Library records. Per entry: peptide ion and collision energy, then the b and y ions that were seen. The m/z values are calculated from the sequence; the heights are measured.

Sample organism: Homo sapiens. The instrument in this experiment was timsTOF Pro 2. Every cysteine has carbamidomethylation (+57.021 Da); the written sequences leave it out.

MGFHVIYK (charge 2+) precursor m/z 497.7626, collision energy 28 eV
423.260 / 1.00 "y3+"
522.329 / 0.60 "y4+"
572.265 / 0.38 "b5+"
659.388 / 0.59 "y5+"
685.349 / 0.46 "b6+"
806.456 / 0.58 "y6+"

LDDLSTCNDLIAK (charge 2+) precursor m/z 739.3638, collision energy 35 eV
331.234 / 0.17 "y3+"
344.145 / 1.00 "b3+"
457.229 / 0.84 "b4+"
645.309 / 0.57 "b6+"
673.388 / 0.65 "y6+"
805.340 / 0.19 "b7+"
833.419 / 0.41 "y7+"
919.383 / 0.07 "b8+"
934.466 / 0.23 "y8+"
1021.498 / 0.39 "y9+"
1034.410 / 0.43 "b9+"
1134.582 / 0.56 "y10+"
1147.494 / 0.45 "b10+"
1249.609 / 0.33 "y11+"

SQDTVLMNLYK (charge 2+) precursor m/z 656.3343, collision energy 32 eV
331.125 / 1.00 "b3+"
531.241 / 0.83 "b5+"
537.303 / 0.30 "y4+"
644.325 / 0.65 "b6+"
668.344 / 1.00 "y5+"
781.428 / 0.83 "y6+"
880.496 / 0.82 "y7+"
981.544 / 0.67 "y8+"
1096.571 / 0.22 "y9+"